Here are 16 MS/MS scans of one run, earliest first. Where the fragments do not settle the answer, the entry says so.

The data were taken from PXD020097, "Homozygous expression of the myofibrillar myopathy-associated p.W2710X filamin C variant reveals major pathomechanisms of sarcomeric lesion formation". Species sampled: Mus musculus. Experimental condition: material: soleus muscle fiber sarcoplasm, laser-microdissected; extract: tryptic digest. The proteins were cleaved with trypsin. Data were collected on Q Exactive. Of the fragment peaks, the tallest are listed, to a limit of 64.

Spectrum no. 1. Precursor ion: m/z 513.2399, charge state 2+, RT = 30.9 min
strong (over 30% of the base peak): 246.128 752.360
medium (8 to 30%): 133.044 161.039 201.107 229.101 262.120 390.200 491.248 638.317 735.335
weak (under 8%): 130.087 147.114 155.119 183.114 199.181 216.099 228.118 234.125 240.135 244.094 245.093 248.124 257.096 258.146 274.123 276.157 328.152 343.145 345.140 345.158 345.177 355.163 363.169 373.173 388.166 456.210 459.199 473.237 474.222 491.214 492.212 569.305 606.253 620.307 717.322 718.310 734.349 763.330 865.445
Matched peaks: 147.114 is y(1) +K; 276.157 is y(2) +E; 390.200 is y(3) +N; 491.248 is y(4) +T; 246.128 is y(4)^2; 638.317 is y(5) +F; 752.360 is y(6) +N; 865.445 is y(7) +I; 274.123 is b(2) +C(cam)I; 388.166 is b(3) +N; 130.087 is y(1)-NH3; 258.146 is y(2)-H2O; 373.173 is y(3)-NH3; 473.237 is y(4)-H2O; 474.222 is y(4)-NH3; 620.307 is y(5)-H2O; 734.349 is y(6)-H2O; 735.335 is y(6)-NH3; 133.044 is a(1); 216.099 is int(TN); 234.125 is int(NF-CO); 244.094 is int(NE); 262.120 is int(NF); 345.140 is int(TNE); 345.158 is int(NFT-H2O); 363.169 is int(NFT); 492.212 is int(FTNE)
Rank 1: C(cam)INFTNEK (prob. 99%)
Cleavage: one end was not made by the enzyme

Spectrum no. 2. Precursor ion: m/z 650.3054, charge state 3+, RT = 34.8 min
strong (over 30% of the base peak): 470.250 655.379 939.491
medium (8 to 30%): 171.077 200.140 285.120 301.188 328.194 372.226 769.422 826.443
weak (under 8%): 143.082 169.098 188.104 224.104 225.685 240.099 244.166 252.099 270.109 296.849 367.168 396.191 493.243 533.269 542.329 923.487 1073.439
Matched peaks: 244.166 is y(2) +PK; 301.188 is y(3) +G; 372.226 is y(4) +A; 542.329 is y(6) +GI; 655.379 is y(7) +P(ox); 328.194 is y(7)^2; 769.422 is y(8) +N; 826.443 is y(9) +G; 939.491 is y(10) +P(ox); 470.250 is y(10)^2; 270.109 is b(3) +DGP; 533.269 is y(12)-H2O^2; 252.099 is b(3)-H2O; 143.082 is int(P(ox)G-CO); 169.098 is int(PA); 171.077 is int(P(ox)G); 285.120 is int(P(ox)GN); 396.191 is int(P(ox)GPAG); 493.243 is int(PP(ox)GPAG)
Rank 1: DGPP(ox)GPAGNSGSP(ox)GNP(ox)GIAGPK (prob. 35%); none of these (prob. 65%)

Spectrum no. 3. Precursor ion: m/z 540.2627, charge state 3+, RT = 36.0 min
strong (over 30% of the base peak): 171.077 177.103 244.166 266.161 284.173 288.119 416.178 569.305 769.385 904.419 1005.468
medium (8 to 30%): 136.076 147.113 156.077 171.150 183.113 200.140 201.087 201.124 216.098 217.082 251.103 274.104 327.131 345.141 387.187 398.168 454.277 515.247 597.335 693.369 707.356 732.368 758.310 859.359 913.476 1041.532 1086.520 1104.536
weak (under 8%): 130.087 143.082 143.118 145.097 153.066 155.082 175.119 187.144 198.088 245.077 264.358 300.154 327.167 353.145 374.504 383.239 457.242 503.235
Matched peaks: 147.113 is y(1) +K; 284.173 is y(2) +H; 383.239 is y(3) +V; 454.277 is y(4) +A; 569.305 is y(5) +D; 732.368 is y(6) +Y; 904.419 is y(8) +GD; 1005.468 is y(9) +T; 503.235 is y(9)^2; 1104.536 is y(10) +V; 216.098 is b(2) +(cam)-AS; 345.141 is b(3) +E; 416.178 is b(4) +A; 515.247 is b(5) +V; 130.087 is y(1)-NH3; 266.161 is y(2)-H2O; 1086.520 is y(10)-H2O; 198.088 is b(2)-H2O; 327.131 is b(3)-H2O; 398.168 is b(4)-H2O; 183.113 is int(VT-H2O); 201.087 is int(EA); 201.124 is int(VT); 217.082 is int(SE); 274.104 is int(TGD); 288.119 is int(SEA); 300.154 is int(EAV); 387.187 is int(SEAV); 136.076 is Y immonium
Rank 1: (cam)-ASEAVVTGDYDAVHK (prob. 75%); none of these (prob. 25%)

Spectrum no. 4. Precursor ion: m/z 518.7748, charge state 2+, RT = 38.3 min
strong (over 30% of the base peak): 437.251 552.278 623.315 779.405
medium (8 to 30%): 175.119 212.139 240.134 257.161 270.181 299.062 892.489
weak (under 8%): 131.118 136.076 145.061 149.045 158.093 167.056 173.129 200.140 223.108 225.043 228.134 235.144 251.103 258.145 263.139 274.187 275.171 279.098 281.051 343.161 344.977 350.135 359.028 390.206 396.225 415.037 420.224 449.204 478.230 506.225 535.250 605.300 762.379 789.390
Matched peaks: 175.119 is y(1) +R; 274.187 is y(2) +V; 437.251 is y(3) +Y; 552.278 is y(4) +D; 623.315 is y(5) +A; 779.405 is y(6) +K(fo); 390.206 is y(6)^2; 892.489 is y(7) +L; 145.061 is b(2) +GS; 258.145 is b(3) +L; 158.093 is y(1)-NH3; 257.161 is y(2)-NH3; 420.224 is y(3)-NH3; 535.250 is y(4)-NH3; 605.300 is y(5)-H2O; 762.379 is y(6)-NH3; 240.134 is b(3)-H2O; 396.225 is b(4)-H2O; 200.140 is int(K(fo)A-CO); 228.134 is int(K(fo)A); 235.144 is int(YV-CO); 251.103 is int(DY-CO); 263.139 is int(YV); 270.181 is int(LK(fo)); 279.098 is int(DY); 343.161 is int(K(fo)AD); 350.135 is int(ADY); 449.204 is int(ADYV); 506.225 is int(K(fo)ADY); 136.076 is Y immonium
Rank 1: GSLK(fo)ADYVR (prob. 90%)

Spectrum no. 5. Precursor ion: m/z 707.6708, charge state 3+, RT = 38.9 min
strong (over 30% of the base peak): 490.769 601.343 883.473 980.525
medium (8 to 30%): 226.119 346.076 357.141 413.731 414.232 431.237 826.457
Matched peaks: 431.237 is y(4); 601.343 is y(6) +GI; 826.457 is y(8) +PQ; 413.731 is y(8)^2; 883.473 is y(9) +G; 980.525 is y(10) +P; 490.769 is y(10)^2; 226.119 is int(PQ); 357.141 is int(P(ox)GAD)
Rank 1: GSP(ox)GADGPAGSP(ox)GTPGPQGIAGQR (prob. 35%); none of these (prob. 65%)

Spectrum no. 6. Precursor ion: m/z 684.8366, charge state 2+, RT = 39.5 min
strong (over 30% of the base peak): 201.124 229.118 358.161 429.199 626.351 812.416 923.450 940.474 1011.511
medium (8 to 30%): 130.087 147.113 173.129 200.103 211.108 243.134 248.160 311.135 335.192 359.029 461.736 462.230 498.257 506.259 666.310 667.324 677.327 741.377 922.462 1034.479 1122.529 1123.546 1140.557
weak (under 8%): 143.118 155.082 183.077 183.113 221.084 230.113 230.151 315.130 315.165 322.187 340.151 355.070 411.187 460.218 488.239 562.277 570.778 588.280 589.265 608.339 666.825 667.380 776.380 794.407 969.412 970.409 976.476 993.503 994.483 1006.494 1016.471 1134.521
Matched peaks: 147.113 is y(1) +K; 248.160 is y(2) +T; 335.192 is y(3) +S; 498.257 is y(4) +Y; 626.351 is y(5) +K; 741.377 is y(6) +D; 812.416 is y(7) +A; 940.474 is y(8) +Q; 1011.511 is y(9) +A; 506.259 is y(9)^2; 1140.557 is y(10) +E; 570.778 is y(10)^2; 229.118 is b(2) +(fo)-SL; 358.161 is b(3) +E; 429.199 is b(4) +A; 1034.479 is b(9); 130.087 is y(1)-NH3; 230.151 is y(2)-H2O; 608.339 is y(5)-H2O; 794.407 is y(7)-H2O; 922.462 is y(8)-H2O; 923.450 is y(8)-NH3; 461.736 is y(8)-H2O^2; 462.230 is y(8)-NH3^2; 993.503 is y(9)-H2O; 994.483 is y(9)-NH3; 211.108 is b(2)-H2O; 340.151 is b(3)-H2O; 411.187 is b(4)-H2O; 1016.471 is b(9)-H2O; 201.124 is a(2); 200.103 is int(AQ); 243.134 is int(LE); 315.130 is int(QAD); 315.165 is int(ADK)
Rank 1: (fo)-SLEAQADKYSTK (prob. 85%); none of these (prob. 15%)

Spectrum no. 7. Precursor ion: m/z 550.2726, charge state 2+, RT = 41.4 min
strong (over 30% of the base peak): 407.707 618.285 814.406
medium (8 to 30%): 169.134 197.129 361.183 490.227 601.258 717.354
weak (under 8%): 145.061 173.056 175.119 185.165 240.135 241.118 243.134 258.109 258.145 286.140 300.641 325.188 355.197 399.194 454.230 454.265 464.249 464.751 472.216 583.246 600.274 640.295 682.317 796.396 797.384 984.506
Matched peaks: 175.119 is y(1) +R; 361.183 is y(3) +GE; 490.227 is y(4) +E; 618.285 is y(5) +Q; 717.354 is y(6) +V; 814.406 is y(7) +P; 407.707 is y(7)^2; 464.249 is y(8)^2 +L; 984.506 is y(9) +G; 173.056 is b(2) +N(deam)G; 286.140 is b(3) +L; 472.216 is y(4)-H2O; 600.274 is y(5)-H2O; 601.258 is y(5)-NH3; 300.641 is y(5)-H2O^2; 797.384 is y(7)-NH3; 399.194 is y(7)-NH3^2; 145.061 is a(2); 258.145 is a(3); 169.134 is int(PV-CO); 197.129 is int(PV); 258.109 is int(QE); 325.188 is int(PVQ); 454.230 is int(PVQE); 640.295 is int(PVQEGE); 464.751 is y(8)^2 13C
Rank 1: N(deam)GLPVQEGER (prob. 99%)

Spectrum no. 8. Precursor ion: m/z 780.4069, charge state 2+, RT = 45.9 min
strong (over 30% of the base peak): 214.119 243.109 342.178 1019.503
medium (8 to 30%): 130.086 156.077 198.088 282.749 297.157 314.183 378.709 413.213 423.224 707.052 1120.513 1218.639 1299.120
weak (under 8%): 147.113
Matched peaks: 147.113 is y(1) +K; 423.224 is y(3) +FE; 1019.503 is y(9); 1218.639 is y(11) +AK; 243.109 is b(2) +(cam)-AN; 342.178 is b(3) +V; 413.213 is b(4) +A; 130.086 is y(1)-NH3; 314.183 is a(3); 214.119 is int(NV)
Rank 1: (cam)-ANVAKPGLVDDFEK (prob. 40%); none of these (prob. 60%)

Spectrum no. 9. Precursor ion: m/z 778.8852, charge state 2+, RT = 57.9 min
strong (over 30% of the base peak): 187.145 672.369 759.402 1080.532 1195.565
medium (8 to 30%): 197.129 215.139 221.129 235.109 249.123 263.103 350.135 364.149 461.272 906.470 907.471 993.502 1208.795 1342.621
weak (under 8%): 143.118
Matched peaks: 461.272 is y(4); 672.369 is y(6) +PN; 759.402 is y(7) +S; 906.470 is y(8) +F; 993.502 is y(9) +S; 1080.532 is y(10) +S; 1195.565 is y(11) +D; 1342.621 is y(12) +F; 215.139 is b(2) +LT; 197.129 is b(2)-H2O; 187.145 is a(2); 221.129 is int(TF-CO); 235.109 is int(SF); 249.123 is int(TF); 263.103 is int(FD); 350.135 is int(FDS); 364.149 is int(TFD)
Rank 1: LTFDSSFSPNTGK(fo)K (prob. 80%); LTFDSSFSPNTGKK(fo) (prob. 5%)

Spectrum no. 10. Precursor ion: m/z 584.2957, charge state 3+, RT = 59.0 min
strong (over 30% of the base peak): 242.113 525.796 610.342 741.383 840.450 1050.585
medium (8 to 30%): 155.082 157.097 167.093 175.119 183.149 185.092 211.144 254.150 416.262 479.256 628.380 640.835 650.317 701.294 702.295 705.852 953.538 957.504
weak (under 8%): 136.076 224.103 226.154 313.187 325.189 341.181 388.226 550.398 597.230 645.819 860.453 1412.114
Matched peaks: 175.119 is y(1) +R; 416.262 is y(3) +QL; 610.342 is y(4) +H(cam); 741.383 is y(5) +M; 840.450 is y(6) +V; 953.538 is y(7) +L; 1050.585 is y(8) +P; 525.796 is y(8)^2; 705.852 is y(11)^2 +MDN; 185.092 is b(2) +SP; 242.113 is b(3) +G; 341.181 is b(4) +V; 701.294 is b(7) +MDN; 224.103 is b(3)-H2O; 157.097 is a(2); 313.187 is a(4); 155.082 is int(PG); 183.149 is int(PL-CO); 211.144 is int(PL); 254.150 is int(PGV); 325.189 is int(NPL)
Rank 1: SPGVMDNPLVMH(cam)QLR (prob. 75%); none of these (prob. 25%)

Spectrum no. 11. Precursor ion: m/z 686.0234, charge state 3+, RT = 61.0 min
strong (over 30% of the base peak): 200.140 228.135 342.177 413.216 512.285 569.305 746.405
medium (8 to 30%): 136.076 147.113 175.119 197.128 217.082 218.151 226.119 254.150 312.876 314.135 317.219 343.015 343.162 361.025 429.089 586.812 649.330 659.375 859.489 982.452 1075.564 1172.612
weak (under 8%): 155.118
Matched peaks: 147.113 is y(1) +K; 218.151 is y(2) +A; 317.219 is y(3) +V; 659.375 is y(6) +ENV; 746.405 is y(7) +S; 859.489 is y(8) +I; 1075.564 is y(10) +SE; 1172.612 is y(11) +P; 586.812 is y(11)^2; 228.135 is b(2) +(cam)-AV; 342.177 is b(3) +N; 413.216 is b(4) +A; 512.285 is b(5) +V; 569.305 is b(6) +G; 200.140 is a(2); 217.082 is int(SE); 314.135 is int(SEP); 343.162 is int(ENV)
Rank 1: (cam)-AVNAVGVSEPSEISENVVAK (prob. 75%); none of these (prob. 25%)

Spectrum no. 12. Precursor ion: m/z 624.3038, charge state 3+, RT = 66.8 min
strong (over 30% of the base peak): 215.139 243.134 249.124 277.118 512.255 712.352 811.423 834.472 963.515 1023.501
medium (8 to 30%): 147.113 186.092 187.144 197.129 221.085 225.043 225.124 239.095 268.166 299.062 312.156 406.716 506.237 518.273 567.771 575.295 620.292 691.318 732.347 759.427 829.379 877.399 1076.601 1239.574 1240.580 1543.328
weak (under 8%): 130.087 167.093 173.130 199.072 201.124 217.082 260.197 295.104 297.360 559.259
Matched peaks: 147.113 is y(1) +K; 518.273 is y(4) +GQW; 712.352 is y(5) +H(cam); 811.423 is y(6) +V; 1023.501 is y(8) +PD; 512.255 is y(8)^2; 1239.574 is y(10) +SE; 620.292 is y(10)^2; 277.118 is b(2) +FE; 130.087 is y(1)-NH3; 567.771 is y(9)-H2O^2; 732.347 is y(12)-H2O^2; 249.124 is a(2); 173.130 is int(LS-CO); 199.072 is int(SE-H2O); 201.124 is int(LS); 215.139 is int(EI-CO); 217.082 is int(SE); 225.124 is int(EI-H2O); 243.134 is int(EI); 312.156 is int(PDV); 506.237 is int(PDVH(cam)); 691.318 is int(PDVH(cam)GQ); 1240.580 is y(10) 13C
Rank 1: FEIELSEPDVH(cam)GQWK (prob. 70%); none of these (prob. 30%)

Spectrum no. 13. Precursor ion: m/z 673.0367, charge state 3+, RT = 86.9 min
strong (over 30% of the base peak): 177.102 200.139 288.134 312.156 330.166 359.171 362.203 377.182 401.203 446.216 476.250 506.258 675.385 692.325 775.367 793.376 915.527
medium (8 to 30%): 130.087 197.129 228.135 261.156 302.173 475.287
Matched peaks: 362.203 is y(3) +NTK; 475.287 is y(4) +L; 915.527 is y(8); 377.182 is b(3) +(cam)-FTA; 476.250 is b(4) +V; 692.325 is b(6) +TD; 793.376 is b(7) +T; 130.087 is y(1)-NH3; 288.134 is b(2)-H2O; 359.171 is b(3)-H2O; 775.367 is b(7)-H2O; 177.102 is a(1); 197.129 is int(PV); 200.139 is int(LN-CO); 228.135 is int(LN)
Rank 1: (cam)-FTAVTDTPVLLQAQLNTK (prob. 40%); none of these (prob. 60%)

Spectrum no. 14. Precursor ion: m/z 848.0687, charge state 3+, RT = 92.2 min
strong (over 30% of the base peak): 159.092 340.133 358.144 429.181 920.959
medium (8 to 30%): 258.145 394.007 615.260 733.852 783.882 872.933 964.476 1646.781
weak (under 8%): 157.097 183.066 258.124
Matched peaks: 920.959 is y(17)^2; 964.476 is y(18)^2 +S; 358.144 is b(3) +C(pyrocam)TL; 429.181 is b(4) +A; 615.260 is b(5) +W; 258.145 is y(2)-H2O; 340.133 is b(3)-H2O; 258.124 is int(AW); 159.092 is W immonium
Rank 1: C(pyrocam)TLAWSPPLQDGGSDISHYVVEK (prob. 40%); none of these (prob. 60%)

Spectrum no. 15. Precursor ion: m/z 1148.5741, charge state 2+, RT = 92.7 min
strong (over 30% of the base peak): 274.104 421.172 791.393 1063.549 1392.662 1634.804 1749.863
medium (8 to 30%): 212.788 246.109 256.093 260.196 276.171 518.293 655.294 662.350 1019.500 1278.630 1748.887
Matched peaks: 260.196 is y(2) +IK; 1063.549 is y(9); 1392.662 is y(12) +DDV; 1634.804 is y(14) +EL; 274.104 is b(2) +(cam)-SE; 421.172 is b(3) +F; 662.350 is b(5) +KL; 791.393 is b(6) +E; 1019.500 is b(8) +LD; 256.093 is b(2)-H2O; 246.109 is a(2); 276.171 is int(FK); 518.293 is int(EFKL)
Rank 1: (cam)-SEFKLELDDVTSNMEQIIK (prob. 40%); none of these (prob. 60%)

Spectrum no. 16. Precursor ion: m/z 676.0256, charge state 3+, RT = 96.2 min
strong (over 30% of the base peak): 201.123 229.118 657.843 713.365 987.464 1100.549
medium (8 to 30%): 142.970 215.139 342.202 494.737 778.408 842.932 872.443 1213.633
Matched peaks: 872.443 is y(6); 987.464 is y(7) +D; 1100.549 is y(8) +I; 1213.633 is y(9) +L; 657.843 is y(10)^2 +T; 778.408 is y(12)^2 +LQ; 842.932 is y(13)^2 +E; 229.118 is b(2) +DL; 342.202 is b(3) +L; 713.365 is y(11)-NH3^2; 201.123 is a(2); 215.139 is int(TL)
Rank 1: DLLELQTLIDVH(cam)FEQR (prob. 55%); DLLELQTLIDVHFE(cam)QR (prob. 10%); none of these (prob. 35%)